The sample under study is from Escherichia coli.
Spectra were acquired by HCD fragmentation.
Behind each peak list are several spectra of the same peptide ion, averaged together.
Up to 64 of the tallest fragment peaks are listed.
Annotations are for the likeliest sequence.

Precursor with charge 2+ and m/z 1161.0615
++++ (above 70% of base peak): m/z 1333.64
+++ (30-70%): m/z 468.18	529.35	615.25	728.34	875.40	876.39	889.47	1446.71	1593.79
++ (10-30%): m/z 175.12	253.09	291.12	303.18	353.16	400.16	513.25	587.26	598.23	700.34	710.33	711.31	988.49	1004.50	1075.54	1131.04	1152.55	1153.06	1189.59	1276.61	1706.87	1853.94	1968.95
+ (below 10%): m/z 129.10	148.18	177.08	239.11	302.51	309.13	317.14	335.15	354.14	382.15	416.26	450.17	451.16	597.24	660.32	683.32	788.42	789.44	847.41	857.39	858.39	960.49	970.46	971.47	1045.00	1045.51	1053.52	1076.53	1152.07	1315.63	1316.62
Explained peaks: 175.12 y_1, 239.11 internal-TH, 253.09 internal-HD, 303.18 y_2, 335.15 b_3-H2O, 353.16 b_3, 354.14 internal-THD, 400.16 internal-HDF, 416.26 y_3, 450.17 b_4-H2O, 451.16 b_4-NH3, 468.18 b_4, 513.25 internal-HDFI, 529.35 y_4, 587.26 a_5, 597.24 b_5-H2O, 598.23 b_5-NH3, 615.25 b_5, 700.34 a_6, 710.33 b_6-H2O, 711.31 b_6-NH3, 728.34 b_6, 788.42 y_7, 789.44 y_7 isotope, 847.41 a_7, 857.39 b_7-H2O, 875.40 b_7, 876.39 b_7 isotope, 889.47 y_8, 960.49 a_8, 971.47 b_8-NH3, 988.49 b_8, 1004.50 y_9, 1045.00 y_19-NH3²⁺, 1045.51 b_9, 1053.52 y_19²⁺, 1075.54 y_10, 1076.53 y_10 isotope, 1152.55 precursor-NH3²⁺, 1153.06 precursor-NH3²⁺ isotope, 1189.59 y_11, 1276.61 y_12, 1315.63 y_13-H2O, 1316.62 y_13-NH3, 1333.64 y_13, 1446.71 y_14, 1593.79 y_15, 1706.87 y_16, 1853.94 y_17
Peptide candidates:
1. NTHDFIFIGSNADTGSDIIQR	99%
Mods: none; Formula: C100H153N29O35; Calculated monoisotopic mass: 2320.1084 Da; Bonds covered: 17 of 20